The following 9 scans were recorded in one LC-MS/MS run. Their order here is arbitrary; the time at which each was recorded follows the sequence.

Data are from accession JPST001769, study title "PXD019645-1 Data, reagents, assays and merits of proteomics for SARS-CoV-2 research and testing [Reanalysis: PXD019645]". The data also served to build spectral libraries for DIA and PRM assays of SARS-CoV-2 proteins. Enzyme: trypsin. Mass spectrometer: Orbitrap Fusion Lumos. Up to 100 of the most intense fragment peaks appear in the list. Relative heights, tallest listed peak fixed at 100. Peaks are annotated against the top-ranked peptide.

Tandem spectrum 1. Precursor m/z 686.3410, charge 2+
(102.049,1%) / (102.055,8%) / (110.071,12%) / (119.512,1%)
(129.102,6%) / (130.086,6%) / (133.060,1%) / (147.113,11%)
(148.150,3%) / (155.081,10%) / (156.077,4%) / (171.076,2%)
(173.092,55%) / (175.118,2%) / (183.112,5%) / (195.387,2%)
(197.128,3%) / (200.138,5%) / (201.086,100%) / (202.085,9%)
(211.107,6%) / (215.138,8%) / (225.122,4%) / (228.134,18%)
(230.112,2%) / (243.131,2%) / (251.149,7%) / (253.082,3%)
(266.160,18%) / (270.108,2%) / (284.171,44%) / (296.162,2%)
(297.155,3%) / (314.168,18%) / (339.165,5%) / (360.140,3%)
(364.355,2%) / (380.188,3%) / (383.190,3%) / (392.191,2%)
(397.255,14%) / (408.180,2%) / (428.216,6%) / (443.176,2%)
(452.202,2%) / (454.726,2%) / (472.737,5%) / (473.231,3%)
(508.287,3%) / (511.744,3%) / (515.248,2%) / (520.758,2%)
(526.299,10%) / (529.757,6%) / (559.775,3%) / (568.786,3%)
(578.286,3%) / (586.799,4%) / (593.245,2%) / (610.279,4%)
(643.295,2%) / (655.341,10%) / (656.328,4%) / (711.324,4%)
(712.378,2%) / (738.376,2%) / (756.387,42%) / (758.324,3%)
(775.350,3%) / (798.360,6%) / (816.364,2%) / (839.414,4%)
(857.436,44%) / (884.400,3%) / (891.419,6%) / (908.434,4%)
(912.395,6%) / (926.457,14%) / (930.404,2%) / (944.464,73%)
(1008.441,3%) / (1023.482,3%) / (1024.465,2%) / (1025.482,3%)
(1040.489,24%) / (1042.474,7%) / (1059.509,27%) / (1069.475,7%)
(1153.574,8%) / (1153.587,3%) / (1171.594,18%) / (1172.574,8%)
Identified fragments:
147.113 → y1
284.171 → y2
397.255 → y3
526.299 → y4
655.341 → y5
756.387 → y6
857.436 → y7
944.464 → y8
472.737 → y8++
529.757 → y9++
1171.594 → y10
201.086 → b2
314.168 → b3
428.216 → b4
515.248 → b5
129.102 → y1-H2O
130.086 → y1-NH3
266.160 → y2-H2O
508.287 → y4-H2O
738.376 → y6-H2O
926.457 → y8-H2O
1040.489 → y9-H2O
520.758 → y9-H2O++
1153.587 → y10-H2O
296.162 → b3-H2O
173.092 → a2
200.138 → int LN-CO
215.138 → int EL-CO
225.122 → int EL-H2O
228.134 → int LN
243.131 → int EL
251.149 → int LH
360.140 → int TEE
102.055 → Imm-E
110.071 → Imm-H
Sequences that fit:
#1 AELNSTTEELHK (confidence 99%)
tR = 4.7 min

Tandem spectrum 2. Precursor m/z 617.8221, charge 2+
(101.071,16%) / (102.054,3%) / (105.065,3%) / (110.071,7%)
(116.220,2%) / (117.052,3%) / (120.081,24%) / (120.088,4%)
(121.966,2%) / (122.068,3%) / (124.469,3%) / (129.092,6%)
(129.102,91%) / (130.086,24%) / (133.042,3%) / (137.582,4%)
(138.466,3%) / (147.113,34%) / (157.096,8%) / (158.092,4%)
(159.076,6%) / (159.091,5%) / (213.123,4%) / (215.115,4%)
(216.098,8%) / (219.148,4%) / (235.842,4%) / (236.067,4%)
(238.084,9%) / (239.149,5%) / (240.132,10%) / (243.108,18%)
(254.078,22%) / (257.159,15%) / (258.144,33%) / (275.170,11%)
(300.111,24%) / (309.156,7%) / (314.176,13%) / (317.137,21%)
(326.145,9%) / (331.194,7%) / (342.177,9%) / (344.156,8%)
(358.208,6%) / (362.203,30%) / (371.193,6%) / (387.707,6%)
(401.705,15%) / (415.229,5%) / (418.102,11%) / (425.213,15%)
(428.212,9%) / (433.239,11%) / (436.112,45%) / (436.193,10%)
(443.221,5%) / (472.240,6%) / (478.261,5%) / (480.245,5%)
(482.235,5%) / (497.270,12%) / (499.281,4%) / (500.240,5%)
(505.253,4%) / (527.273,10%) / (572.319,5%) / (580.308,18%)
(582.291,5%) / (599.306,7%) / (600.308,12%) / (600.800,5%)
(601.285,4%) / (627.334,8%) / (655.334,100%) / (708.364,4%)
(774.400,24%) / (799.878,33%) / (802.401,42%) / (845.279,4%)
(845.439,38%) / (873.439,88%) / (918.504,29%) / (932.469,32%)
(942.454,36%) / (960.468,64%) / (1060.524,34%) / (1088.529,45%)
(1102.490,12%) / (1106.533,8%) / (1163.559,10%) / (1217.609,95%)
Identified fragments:
147.113 → y1
275.170 → y2
362.203 → y3
433.239 → y4
580.308 → y5
708.364 → y6
918.504 → y8
317.137 → b2
527.273 → b4
655.334 → b5
802.401 → b6
401.705 → b6++
873.439 → b7
960.468 → b8
1088.529 → b9
129.102 → y1-H2O
130.086 → y1-NH3
257.159 → y2-H2O
258.144 → y2-NH3
415.229 → y4-H2O
300.111 → b2-NH3
942.454 → b8-H2O
133.042 → a1
499.281 → a4
627.334 → a5
845.439 → a7
932.469 → a8
159.076 → int AS
216.098 → int SQ
101.071 → Imm-Q
120.081 → Imm-F
Sequences that fit:
#1 C[+57.0215]RPLQFASQK (confidence 99%)
tR = 4.8 min

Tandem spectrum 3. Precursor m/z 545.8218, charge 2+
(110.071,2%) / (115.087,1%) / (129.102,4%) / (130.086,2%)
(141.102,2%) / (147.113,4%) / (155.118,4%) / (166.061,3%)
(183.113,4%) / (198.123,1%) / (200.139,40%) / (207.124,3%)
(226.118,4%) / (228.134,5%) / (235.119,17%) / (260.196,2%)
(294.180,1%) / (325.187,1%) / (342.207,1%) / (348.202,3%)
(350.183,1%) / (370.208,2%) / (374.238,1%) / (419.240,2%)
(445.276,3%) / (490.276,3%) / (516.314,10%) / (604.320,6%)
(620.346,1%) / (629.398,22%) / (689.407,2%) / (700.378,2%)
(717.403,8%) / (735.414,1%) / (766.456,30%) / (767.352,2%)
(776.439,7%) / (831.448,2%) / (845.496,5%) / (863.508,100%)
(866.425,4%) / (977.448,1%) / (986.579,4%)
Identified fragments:
147.113 → y1
260.196 → y2
374.238 → y3
445.276 → y4
516.314 → y5
629.398 → y6
766.456 → y7
863.508 → y8
228.134 → b2
325.187 → b3
717.403 → b7
831.448 → b8
129.102 → y1-H2O
130.086 → y1-NH3
700.378 → b7-NH3
200.139 → a2
689.407 → a7
207.124 → int PH-CO
235.119 → int PH
348.202 → int IPH
370.208 → int LAAN
419.240 → int PHLA
490.276 → int PHLAA
604.320 → int PHLAAN
110.071 → Imm-H
Sequences that fit:
#1 NIPHLAANLK (confidence 99%)
tR = 6.9 min

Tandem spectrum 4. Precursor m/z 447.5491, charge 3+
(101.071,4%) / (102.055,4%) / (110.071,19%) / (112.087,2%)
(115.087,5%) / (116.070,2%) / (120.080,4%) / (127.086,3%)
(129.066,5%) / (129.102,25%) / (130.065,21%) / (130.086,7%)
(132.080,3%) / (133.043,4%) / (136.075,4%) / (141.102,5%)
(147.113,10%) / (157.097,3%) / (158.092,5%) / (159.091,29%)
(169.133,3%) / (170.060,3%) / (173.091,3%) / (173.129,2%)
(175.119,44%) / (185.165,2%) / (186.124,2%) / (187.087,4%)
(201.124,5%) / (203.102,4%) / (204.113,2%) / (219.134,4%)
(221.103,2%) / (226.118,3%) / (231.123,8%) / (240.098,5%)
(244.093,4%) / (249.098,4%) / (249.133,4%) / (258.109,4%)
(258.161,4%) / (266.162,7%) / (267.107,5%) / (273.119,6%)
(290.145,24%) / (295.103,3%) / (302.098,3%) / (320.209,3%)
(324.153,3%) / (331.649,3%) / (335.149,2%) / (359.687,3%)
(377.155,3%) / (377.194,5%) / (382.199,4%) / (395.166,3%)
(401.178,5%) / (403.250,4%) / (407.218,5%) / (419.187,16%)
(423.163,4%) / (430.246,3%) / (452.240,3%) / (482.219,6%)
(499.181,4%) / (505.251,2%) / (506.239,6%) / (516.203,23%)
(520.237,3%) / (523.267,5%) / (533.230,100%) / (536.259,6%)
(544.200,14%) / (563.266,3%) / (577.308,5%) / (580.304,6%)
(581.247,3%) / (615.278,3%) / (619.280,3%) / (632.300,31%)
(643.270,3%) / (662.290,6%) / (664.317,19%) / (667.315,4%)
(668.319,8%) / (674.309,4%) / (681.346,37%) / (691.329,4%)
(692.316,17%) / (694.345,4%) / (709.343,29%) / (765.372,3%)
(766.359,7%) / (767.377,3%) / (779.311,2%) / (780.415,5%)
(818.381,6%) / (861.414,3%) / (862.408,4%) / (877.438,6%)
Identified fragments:
175.119 → y1
290.145 → y2
419.187 → y3
533.230 → y4
632.300 → y5
818.381 → y6
266.162 → b2
523.267 → b4
709.343 → b5
158.092 → y1-NH3
273.119 → y2-NH3
401.178 → y3-H2O
516.203 → y4-NH3
615.278 → y5-NH3
249.133 → b2-NH3
377.194 → b3-H2O
505.251 → b4-H2O
506.239 → b4-NH3
691.329 → b5-H2O
692.316 → b5-NH3
681.346 → a5
240.098 → int EQ-H2O
244.093 → int NE
249.098 → int HE-H2O
258.109 → int EQ
267.107 → int HE
377.155 → int HEQ-H2O
395.166 → int HEQ
581.247 → int HEQW
101.071 → Imm-Q
102.055 → Imm-E
110.071 → Imm-H
112.087 → Imm-R-NH3
159.091 → Imm-W
Sequences that fit:
#1 KHEQWVNEDR (confidence 99%)
tR = 3.2 min

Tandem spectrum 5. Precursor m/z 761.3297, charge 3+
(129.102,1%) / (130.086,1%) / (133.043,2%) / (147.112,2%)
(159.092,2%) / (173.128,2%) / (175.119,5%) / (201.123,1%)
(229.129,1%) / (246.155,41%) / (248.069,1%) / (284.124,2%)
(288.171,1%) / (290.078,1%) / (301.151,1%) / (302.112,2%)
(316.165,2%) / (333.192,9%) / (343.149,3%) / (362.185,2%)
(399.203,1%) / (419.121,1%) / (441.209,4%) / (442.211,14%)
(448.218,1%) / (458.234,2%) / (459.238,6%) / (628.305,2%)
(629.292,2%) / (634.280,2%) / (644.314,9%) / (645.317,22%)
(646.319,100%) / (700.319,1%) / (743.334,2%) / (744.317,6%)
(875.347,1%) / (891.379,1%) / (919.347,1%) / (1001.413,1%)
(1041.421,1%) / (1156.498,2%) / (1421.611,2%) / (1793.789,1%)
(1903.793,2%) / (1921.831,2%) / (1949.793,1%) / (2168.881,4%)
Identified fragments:
147.112 → y1
333.192 → y2
448.218 → y3
634.280 → y5
891.379 → y7
1156.498 → y9
1421.611 → y11
1921.831 → y15
1041.421 → y16++
2168.881 → y17
201.123 → b2
1949.793 → b16
129.102 → y1-H2O
130.086 → y1-NH3
316.165 → y2-NH3
1001.413 → y8-H2O
1903.793 → y15-H2O
173.128 → a2
133.043 → Imm-C(cam)
159.092 → Imm-W
Sequences that fit:
#1 LSC[+57.0215]EELEHQHQQEADDWK (confidence 99%)
tR = 6.3 min

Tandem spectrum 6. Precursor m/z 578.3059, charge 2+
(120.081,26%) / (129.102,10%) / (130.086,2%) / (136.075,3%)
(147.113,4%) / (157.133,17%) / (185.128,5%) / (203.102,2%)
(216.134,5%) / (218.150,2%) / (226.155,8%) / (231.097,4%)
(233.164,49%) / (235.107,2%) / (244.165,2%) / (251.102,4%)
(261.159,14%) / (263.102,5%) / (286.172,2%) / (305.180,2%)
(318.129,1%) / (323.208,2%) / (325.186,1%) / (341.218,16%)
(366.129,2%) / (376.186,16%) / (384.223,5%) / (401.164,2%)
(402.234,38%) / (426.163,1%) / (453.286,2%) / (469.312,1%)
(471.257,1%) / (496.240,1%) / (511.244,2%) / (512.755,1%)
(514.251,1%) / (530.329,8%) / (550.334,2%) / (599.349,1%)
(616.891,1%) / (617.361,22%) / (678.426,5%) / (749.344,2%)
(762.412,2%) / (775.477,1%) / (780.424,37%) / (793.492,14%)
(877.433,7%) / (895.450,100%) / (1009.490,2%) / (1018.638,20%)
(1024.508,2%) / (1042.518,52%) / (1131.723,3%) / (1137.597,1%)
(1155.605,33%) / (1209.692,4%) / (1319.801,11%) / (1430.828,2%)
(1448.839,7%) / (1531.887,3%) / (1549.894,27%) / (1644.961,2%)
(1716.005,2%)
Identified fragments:
147.113 → y1
218.150 → y2
305.180 → y3
402.234 → y4
530.329 → y5
617.361 → y6
780.424 → y7
895.450 → y8
1042.518 → y9
261.159 → b2
376.186 → b3
1009.490 → b9
129.102 → y1-H2O
130.086 → y1-NH3
384.223 → y4-H2O
599.349 → y6-H2O
762.412 → y7-H2O
877.433 → y8-H2O
1024.508 → y9-H2O
512.755 → y9-H2O++
233.164 → a2
1155.605 → prec
216.134 → int SK
226.155 → int KP
235.107 → int FD-CO
251.102 → int YS
263.102 → int FD
366.129 → int DYS
426.163 → int FDY
120.081 → Imm-F
136.075 → Imm-Y
Sequences that fit:
#1 LFDYSKPSAK (confidence 99%)
tR = 5.8 min

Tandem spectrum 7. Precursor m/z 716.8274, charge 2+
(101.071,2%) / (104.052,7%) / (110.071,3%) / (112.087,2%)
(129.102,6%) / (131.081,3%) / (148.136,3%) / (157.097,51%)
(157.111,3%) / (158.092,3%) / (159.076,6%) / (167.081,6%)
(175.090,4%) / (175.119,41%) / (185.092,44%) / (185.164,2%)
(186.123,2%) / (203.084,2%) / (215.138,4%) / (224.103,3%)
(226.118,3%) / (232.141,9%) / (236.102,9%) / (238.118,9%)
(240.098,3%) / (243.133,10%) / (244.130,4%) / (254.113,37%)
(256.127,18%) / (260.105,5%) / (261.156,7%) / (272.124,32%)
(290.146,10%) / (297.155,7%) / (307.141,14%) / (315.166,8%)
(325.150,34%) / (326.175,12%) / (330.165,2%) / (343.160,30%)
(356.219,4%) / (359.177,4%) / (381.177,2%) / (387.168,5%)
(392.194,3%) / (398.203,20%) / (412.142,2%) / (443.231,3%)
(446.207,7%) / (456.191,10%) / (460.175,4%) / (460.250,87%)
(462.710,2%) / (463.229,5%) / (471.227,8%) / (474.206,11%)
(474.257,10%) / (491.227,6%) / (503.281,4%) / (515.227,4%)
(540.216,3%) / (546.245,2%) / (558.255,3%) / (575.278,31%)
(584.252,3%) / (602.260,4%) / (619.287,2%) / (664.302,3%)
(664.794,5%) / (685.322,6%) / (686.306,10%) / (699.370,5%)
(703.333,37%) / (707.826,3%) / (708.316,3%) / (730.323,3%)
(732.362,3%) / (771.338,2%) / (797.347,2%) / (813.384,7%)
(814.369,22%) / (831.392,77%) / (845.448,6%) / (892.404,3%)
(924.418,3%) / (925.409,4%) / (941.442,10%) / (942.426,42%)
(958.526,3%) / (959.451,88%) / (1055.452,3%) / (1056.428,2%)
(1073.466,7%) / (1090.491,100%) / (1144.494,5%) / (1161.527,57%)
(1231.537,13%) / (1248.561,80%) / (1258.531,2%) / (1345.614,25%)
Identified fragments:
175.119 → y1
290.146 → y2
460.250 → y4
575.278 → y5
703.333 → y6
831.392 → y7
959.451 → y8
1090.491 → y9
1161.527 → y10
1248.561 → y11
1345.614 → y12
185.092 → b2
272.124 → b3
343.160 → b4
474.206 → b5
602.260 → b6
730.323 → b7
1258.531 → b12
158.092 → y1-NH3
558.255 → y5-NH3
685.322 → y6-H2O
686.306 → y6-NH3
813.384 → y7-H2O
814.369 → y7-NH3
941.442 → y8-H2O
942.426 → y8-NH3
471.227 → y8-H2O++
1073.466 → y9-NH3
1144.494 → y10-NH3
1231.537 → y11-NH3
664.302 → y12-H2O++
664.794 → y12-NH3++
167.081 → b2-H2O
254.113 → b3-H2O
325.150 → b4-H2O
456.191 → b5-H2O
584.252 → b6-H2O
157.097 → a2
244.130 → a3
315.166 → a4
446.207 → a5
707.826 → prec-H2O++
708.316 → prec-NH3++
131.081 → int SA-CO
159.076 → int SA
175.090 → int AM-CO
203.084 → int AM
238.118 → int PSA-H2O
256.127 → int PSA
260.105 → int MQ
387.168 → int PSAM
515.227 → int PSAMQ
101.071 → Imm-Q
104.052 → Imm-M
112.087 → Imm-R-NH3
Sequences that fit:
#1 SPSAMQQQDGLDR (confidence 99%)
tR = 5.4 min

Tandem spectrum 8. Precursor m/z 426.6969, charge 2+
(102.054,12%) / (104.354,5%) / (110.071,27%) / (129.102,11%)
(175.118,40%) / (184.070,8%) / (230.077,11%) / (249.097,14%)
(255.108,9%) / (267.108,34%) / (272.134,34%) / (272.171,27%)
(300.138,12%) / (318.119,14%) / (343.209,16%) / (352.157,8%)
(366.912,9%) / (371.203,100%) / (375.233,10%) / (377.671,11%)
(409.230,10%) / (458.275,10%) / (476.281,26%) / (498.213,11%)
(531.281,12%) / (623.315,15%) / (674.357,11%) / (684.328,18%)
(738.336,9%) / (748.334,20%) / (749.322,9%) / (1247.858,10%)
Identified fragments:
175.118 → y1
375.233 → y3
476.281 → y4
623.315 → y5
738.336 → y6
230.077 → b2
458.275 → y4-H2O
Sequences that fit:
#1 NDM[+15.9949]TTVR (confidence 99%)
tR = 2.6 min

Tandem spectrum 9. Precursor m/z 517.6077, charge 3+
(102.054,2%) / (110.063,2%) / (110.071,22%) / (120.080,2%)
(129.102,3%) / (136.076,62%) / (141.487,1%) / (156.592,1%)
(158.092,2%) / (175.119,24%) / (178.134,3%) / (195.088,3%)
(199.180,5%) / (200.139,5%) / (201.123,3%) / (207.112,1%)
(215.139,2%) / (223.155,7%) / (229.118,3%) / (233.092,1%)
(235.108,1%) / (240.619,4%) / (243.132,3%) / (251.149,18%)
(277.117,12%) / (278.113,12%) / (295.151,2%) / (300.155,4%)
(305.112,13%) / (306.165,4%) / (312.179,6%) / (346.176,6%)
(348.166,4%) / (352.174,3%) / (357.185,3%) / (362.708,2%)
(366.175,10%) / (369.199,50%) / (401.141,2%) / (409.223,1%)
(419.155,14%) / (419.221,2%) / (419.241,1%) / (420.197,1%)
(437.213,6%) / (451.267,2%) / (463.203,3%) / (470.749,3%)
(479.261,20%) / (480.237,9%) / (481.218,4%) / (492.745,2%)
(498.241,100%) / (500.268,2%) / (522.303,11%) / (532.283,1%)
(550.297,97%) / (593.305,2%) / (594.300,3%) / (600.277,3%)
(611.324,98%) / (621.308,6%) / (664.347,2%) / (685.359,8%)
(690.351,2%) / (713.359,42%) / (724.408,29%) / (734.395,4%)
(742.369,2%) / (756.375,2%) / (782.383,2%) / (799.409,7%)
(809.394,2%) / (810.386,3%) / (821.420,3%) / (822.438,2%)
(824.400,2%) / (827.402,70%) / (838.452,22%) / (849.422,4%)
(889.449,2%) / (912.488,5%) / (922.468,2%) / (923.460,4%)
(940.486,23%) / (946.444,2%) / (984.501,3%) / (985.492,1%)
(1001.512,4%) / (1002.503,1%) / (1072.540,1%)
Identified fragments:
175.119 → y1
312.179 → y2
156.592 → y2++
369.199 → y3
498.241 → y4
611.324 → y5
306.165 → y5++
724.408 → y6
362.708 → y6++
838.452 → y7
1001.512 → y8
1072.540 → y9
251.149 → b2
366.175 → b3
479.261 → b4
550.297 → b5
713.359 → b6
357.185 → b6++
827.402 → b7
940.486 → b8
470.749 → b8++
158.092 → y1-NH3
295.151 → y2-NH3
352.174 → y3-NH3
481.218 → y4-NH3
240.619 → y4-H2O++
594.300 → y5-NH3
821.420 → y7-NH3
492.745 → y8-NH3++
348.166 → b3-H2O
532.283 → b5-H2O
809.394 → b7-H2O
922.468 → b8-H2O
923.460 → b8-NH3
223.155 → a2
451.267 → a4
522.303 → a5
799.409 → a7
912.488 → a8
195.088 → int GH
201.123 → int LD-CO
207.112 → int AY-CO
215.139 → int LE-CO
229.118 → int LD
235.108 → int AY
243.132 → int LE
278.113 → int YN
300.155 → int DLA
437.213 → int LEGH
102.054 → Imm-E
110.071 → Imm-H
136.076 → Imm-Y
Sequences that fit:
#1 HLDLAYNLLEGHR (confidence 99%)
tR = 10.2 min